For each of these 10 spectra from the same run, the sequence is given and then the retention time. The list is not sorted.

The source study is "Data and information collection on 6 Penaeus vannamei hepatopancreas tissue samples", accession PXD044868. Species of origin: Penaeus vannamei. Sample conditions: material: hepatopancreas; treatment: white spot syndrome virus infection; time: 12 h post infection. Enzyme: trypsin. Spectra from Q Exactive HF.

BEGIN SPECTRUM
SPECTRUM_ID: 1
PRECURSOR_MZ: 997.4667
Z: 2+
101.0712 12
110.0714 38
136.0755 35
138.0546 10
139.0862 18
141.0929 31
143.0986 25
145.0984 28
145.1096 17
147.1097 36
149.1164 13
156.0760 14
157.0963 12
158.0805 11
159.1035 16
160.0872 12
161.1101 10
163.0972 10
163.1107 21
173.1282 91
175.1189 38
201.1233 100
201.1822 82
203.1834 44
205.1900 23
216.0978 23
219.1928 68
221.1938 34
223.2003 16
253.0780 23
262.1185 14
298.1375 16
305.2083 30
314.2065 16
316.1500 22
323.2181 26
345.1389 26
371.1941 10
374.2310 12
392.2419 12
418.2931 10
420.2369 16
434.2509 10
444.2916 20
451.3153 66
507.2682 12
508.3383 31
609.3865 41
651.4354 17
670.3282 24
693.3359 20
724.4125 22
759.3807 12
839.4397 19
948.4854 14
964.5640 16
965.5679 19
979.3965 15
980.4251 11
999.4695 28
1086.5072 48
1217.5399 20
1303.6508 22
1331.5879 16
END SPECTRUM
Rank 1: TVLSDFNMSC(cam)DDTGK(itraq8), very strong
Fragment assignments:
* 451.3153 = y1
* 508.3383 = y2
* 609.3865 = y3
* 724.4125 = y4
* 839.4397 = y5
* 999.4695 = y6
* 1086.5072 = y7
* 1217.5399 = y8
* 1331.5879 = y9
* 201.1233 = b2
* 314.2065 = b3
* 173.1282 = a2
* 298.1375 = internal LSD-H2O
* 316.1500 = internal LSD
tR = 40.4 min

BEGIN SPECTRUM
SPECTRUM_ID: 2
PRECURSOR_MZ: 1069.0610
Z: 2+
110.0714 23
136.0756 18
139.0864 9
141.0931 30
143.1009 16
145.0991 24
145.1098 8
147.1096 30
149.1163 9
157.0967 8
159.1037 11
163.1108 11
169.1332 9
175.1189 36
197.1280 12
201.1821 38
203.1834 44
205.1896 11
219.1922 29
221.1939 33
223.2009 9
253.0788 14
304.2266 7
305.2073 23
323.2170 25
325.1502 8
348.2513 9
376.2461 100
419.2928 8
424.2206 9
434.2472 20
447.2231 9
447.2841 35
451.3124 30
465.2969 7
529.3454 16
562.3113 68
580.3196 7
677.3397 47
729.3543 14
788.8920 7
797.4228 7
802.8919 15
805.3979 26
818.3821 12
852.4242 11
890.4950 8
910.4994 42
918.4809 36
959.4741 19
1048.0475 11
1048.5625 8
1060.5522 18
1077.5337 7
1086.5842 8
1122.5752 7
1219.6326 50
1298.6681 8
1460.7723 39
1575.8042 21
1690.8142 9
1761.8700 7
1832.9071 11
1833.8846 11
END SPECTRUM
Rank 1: (itraq8)-AAN(deam)N(deam)GALPPDLSYITSAR, very strong
Fragment assignments:
* 175.1189 = y1
* 797.4228 = y7
* 910.4994 = y8
* 1122.5752 = y10
* 1219.6326 = y11
* 1460.7723 = y14
* 1575.8042 = y15
* 1690.8142 = y16
* 1761.8700 = y17
* 376.2461 = b1
* 447.2841 = b2
* 562.3113 = b3
* 677.3397 = b4
* 805.3979 = b6
* 918.4809 = b7
* 348.2513 = a1
* 419.2928 = a2
* 1060.5522 = precursor-NH3 2+
* 136.0756 = immonium Y
tR = 47.3 min

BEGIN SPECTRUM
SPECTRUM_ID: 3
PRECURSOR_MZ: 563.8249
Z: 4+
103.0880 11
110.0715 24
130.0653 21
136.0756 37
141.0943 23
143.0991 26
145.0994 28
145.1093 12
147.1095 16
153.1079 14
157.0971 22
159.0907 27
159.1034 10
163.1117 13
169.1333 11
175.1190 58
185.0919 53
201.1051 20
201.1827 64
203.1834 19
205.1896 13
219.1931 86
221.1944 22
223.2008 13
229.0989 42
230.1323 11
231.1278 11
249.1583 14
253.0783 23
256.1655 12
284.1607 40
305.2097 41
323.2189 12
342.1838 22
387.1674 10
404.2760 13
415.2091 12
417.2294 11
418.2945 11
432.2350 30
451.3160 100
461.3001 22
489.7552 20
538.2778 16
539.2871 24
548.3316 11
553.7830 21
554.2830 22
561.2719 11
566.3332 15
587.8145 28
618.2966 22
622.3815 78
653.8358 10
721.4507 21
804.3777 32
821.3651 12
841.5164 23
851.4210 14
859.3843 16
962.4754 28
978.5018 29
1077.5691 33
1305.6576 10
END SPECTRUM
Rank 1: VK(itraq8)DTDDVPMILVGNK(itraq8), very strong
Fragment assignments:
* 451.3160 = y1
* 622.3815 = y3
* 721.4507 = y4
* 432.2350 = b5 2+
* 978.5018 = b6
* 489.7552 = b6 2+
* 1077.5691 = b7
* 539.2871 = b7 2+
* 587.8145 = b8 2+
* 1305.6576 = b9
* 548.3316 = y2-NH3
* 342.1838 = internal PMI
* 305.2097 = tag ion
tR = 41.3 min

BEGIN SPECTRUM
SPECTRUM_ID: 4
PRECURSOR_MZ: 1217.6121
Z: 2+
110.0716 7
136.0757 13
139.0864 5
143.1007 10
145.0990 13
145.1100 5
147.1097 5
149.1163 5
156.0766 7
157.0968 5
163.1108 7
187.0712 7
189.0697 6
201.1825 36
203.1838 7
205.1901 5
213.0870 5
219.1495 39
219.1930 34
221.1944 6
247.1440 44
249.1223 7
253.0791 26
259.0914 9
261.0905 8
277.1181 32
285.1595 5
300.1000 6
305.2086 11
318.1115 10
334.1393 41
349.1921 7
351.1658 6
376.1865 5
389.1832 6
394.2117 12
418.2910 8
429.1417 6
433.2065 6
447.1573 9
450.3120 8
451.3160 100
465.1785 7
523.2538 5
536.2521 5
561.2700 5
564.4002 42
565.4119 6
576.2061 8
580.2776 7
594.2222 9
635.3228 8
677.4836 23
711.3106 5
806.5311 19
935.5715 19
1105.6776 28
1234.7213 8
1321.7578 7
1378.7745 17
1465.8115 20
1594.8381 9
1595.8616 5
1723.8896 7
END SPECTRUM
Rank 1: FVFEGMEESGSEGLEELLK(itraq8), very strong
Fragment assignments:
* 451.3160 = y1
* 564.4002 = y2
* 677.4836 = y3
* 806.5311 = y4
* 935.5715 = y5
* 1105.6776 = y7
* 1234.7213 = y8
* 1321.7578 = y9
* 1378.7745 = y10
* 1465.8115 = y11
* 1594.8381 = y12
* 1723.8896 = y13
* 247.1440 = b2
* 394.2117 = b3
* 523.2538 = b4
* 580.2776 = b5
* 711.3106 = b6
* 219.1495 = a2
* 187.0712 = internal EG
* 189.0697 = internal GM
* 249.1223 = internal FE-CO
* 259.0914 = internal EE
* 261.0905 = internal ME
* 277.1181 = internal FE
* 300.1000 = internal EGM-H2O
* 318.1115 = internal EGM
* 334.1393 = internal FEG
* 376.1865 = internal VFE
* 433.2065 = internal VFEG
* 447.1573 = internal EGME
* 465.1785 = internal FEGM
tR = 55.1 min

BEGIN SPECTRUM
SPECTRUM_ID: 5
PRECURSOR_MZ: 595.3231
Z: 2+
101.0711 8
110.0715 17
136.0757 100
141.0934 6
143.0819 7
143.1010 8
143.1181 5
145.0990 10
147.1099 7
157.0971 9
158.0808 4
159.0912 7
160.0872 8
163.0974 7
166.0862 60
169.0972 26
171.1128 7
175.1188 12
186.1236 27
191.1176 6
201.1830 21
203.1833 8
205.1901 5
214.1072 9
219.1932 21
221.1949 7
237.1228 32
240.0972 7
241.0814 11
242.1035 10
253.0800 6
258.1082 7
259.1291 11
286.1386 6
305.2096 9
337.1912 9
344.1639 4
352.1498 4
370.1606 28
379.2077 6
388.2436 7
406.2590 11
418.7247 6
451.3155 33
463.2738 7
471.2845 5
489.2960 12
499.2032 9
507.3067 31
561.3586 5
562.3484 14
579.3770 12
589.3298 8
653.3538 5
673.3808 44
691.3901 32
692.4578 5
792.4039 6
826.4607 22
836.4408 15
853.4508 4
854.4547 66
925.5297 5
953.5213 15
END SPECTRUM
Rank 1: (itraq8)-TTPSYVAF, very strong
Fragment assignments:
* 166.0862 = y1
* 237.1228 = y2
* 406.2590 = b1
* 507.3067 = b2
* 691.3901 = b4
* 854.4547 = b5
* 953.5213 = b6
* 489.2960 = b2-H2O
* 673.3808 = b4-H2O
* 836.4408 = b5-H2O
* 826.4607 = a5
* 925.5297 = a6
* 143.1181 = internal VA-CO
* 171.1128 = internal VA
* 286.1386 = internal TPS
* 136.0757 = immonium Y
* 305.2096 = tag ion
tR = 43.9 min

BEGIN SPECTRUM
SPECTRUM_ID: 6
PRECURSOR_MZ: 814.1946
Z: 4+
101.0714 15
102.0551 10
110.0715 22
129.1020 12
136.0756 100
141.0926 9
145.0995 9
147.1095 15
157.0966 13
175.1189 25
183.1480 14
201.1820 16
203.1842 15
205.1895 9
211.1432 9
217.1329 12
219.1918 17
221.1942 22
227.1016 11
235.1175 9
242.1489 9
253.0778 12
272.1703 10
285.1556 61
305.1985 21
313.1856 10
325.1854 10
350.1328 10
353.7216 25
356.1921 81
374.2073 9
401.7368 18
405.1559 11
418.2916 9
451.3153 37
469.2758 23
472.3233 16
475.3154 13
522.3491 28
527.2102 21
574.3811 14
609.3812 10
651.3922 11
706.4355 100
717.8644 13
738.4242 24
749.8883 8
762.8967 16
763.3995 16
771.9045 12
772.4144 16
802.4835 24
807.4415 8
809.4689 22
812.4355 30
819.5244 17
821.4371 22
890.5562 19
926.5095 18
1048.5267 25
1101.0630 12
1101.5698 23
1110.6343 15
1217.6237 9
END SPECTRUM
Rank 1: (itraq8)-GIVLDSGDGVSHTVPIYEGYALPHAILR, very strong
Fragment assignments:
* 175.1189 = y1
* 472.3233 = y4
* 609.3812 = y5
* 305.1985 = y5 2+
* 706.4355 = y6
* 353.7216 = y6 2+
* 819.5244 = y7
* 890.5562 = y8
* 1110.6343 = y10
* 475.3154 = b2
* 574.3811 = b3
* 802.4835 = b5
* 771.9045 = b13 2+
* 821.4371 = b14 2+
* 926.5095 = b16 2+
* 1101.0630 = b19 2+
* 1217.6237 = y23-H2O 2+
* 762.8967 = b13-H2O 2+
* 812.4355 = b14-H2O 2+
* 129.1020 = internal GV-CO
* 157.0966 = internal GV
* 183.1480 = internal PI-CO
* 211.1432 = internal PI
* 235.1175 = internal PH
* 350.1328 = internal YEG
* 374.2073 = internal PIY
* 102.0551 = immonium E
* 110.0715 = immonium H
* 136.0756 = immonium Y
* 763.3995 = b13-H2O 2+ M+1
* 1101.5698 = b19 2+ M+1
tR = 50.8 min

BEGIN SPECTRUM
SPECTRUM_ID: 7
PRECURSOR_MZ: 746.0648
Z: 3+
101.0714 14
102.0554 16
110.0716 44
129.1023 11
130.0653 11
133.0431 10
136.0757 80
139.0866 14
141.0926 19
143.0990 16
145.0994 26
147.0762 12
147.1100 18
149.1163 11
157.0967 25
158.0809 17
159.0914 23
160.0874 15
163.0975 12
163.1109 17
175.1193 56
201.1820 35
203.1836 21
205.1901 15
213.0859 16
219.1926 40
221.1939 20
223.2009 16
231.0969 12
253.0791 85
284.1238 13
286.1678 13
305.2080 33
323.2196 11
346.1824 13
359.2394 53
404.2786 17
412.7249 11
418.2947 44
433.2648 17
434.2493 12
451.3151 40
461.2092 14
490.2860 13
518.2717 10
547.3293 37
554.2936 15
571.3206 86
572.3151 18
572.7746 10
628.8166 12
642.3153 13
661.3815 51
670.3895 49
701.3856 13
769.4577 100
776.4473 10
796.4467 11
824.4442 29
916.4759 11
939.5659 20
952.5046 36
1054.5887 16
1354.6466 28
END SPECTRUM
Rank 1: (itraq8)-LENYQTEDGIVVPDAIR, very strong
Fragment assignments:
* 175.1193 = y1
* 359.2394 = y3
* 571.3206 = y5
* 286.1678 = y5 2+
* 670.3895 = y6
* 769.4577 = y7
* 939.5659 = y9
* 1054.5887 = y10
* 418.2947 = b1
* 661.3815 = b3
* 824.4442 = b4
* 952.5046 = b5
* 1354.6466 = b9
* 554.2936 = y5-NH3
* 433.2648 = y8-NH3 2+
* 796.4467 = a4
* 213.0859 = internal PD
* 231.0969 = internal TE
* 284.1238 = internal PDA
* 101.0714 = immonium Q
* 102.0554 = immonium E
* 136.0757 = immonium Y
tR = 46.8 min

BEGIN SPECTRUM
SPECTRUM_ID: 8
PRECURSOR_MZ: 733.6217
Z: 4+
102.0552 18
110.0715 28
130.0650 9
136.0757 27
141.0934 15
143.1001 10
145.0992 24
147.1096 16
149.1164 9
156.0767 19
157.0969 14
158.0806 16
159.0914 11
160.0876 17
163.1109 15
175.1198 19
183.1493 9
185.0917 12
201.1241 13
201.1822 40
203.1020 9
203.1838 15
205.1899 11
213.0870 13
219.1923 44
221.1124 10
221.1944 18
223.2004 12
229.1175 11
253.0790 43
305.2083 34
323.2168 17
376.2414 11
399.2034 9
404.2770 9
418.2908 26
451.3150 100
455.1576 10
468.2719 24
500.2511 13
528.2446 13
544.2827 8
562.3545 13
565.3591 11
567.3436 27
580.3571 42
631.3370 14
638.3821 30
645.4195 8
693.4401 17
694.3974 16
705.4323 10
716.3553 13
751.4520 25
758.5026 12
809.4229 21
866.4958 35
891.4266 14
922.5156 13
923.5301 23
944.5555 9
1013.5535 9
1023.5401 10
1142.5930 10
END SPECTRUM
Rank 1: (itraq8)-YVALDFEQEM(ox)TTAASSSSLEK(itraq8), very strong
Fragment assignments:
* 451.3150 = y1
* 580.3571 = y2
* 693.4401 = y3
* 468.2719 = b1
* 567.3436 = b2
* 638.3821 = b3
* 751.4520 = b4
* 866.4958 = b5
* 1013.5535 = b6
* 1142.5930 = b7
* 562.3545 = y2-H2O
* 102.0552 = immonium E
* 136.0757 = immonium Y
* 305.2083 = tag ion
tR = 46.0 min

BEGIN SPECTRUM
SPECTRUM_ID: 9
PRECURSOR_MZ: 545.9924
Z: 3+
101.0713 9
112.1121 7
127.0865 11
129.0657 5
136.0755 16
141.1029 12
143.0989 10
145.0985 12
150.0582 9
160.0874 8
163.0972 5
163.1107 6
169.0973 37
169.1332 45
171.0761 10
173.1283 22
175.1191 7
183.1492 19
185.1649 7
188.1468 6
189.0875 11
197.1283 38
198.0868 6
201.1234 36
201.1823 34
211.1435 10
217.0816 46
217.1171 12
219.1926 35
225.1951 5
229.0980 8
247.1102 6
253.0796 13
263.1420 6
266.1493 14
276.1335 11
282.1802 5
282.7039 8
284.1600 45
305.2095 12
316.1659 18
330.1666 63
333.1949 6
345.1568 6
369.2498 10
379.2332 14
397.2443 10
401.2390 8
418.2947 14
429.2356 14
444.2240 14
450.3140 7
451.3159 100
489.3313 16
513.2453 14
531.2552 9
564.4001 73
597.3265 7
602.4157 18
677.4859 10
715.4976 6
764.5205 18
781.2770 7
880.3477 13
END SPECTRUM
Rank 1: TDLVPAFQSLLK(itraq8), very strong
Fragment assignments:
* 451.3159 = y1
* 564.4001 = y2
* 282.7039 = y2 2+
* 677.4859 = y3
* 764.5205 = y4
* 217.0816 = b2
* 330.1666 = b3
* 429.2356 = b4
* 597.3265 = b6
* 189.0875 = a2
* 401.2390 = a4
* 316.1659 = internal PAF
* 444.2240 = internal PAFQ
* 531.2552 = internal PAFQS
* 101.0713 = immonium Q
tR = 54.2 min

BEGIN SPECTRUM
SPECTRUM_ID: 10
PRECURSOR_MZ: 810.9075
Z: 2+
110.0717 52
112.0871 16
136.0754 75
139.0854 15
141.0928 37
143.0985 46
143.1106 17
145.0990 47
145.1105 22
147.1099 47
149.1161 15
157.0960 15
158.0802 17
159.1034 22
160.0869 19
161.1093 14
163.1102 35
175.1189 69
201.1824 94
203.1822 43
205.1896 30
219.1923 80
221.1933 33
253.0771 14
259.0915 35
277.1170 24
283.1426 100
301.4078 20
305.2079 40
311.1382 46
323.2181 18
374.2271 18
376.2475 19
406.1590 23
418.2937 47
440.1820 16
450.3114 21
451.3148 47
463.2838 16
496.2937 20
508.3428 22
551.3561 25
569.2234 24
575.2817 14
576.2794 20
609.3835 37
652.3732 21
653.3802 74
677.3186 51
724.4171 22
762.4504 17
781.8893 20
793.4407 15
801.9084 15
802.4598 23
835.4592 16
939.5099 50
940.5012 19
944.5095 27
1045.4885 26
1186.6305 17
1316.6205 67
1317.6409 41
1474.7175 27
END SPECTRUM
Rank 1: YFEEISQDTGK(itraq8), very strong
Fragment assignments:
* 451.3148 = y1
* 508.3428 = y2
* 609.3835 = y3
* 724.4171 = y4
* 939.5099 = y6
* 311.1382 = b2
* 440.1820 = b3
* 569.2234 = b4
* 835.4592 = y5-NH3
* 283.1426 = a2
* 801.9084 = precursor-H2O 2+
* 406.1590 = internal FEE
* 136.0754 = immonium Y
tR = 32.9 min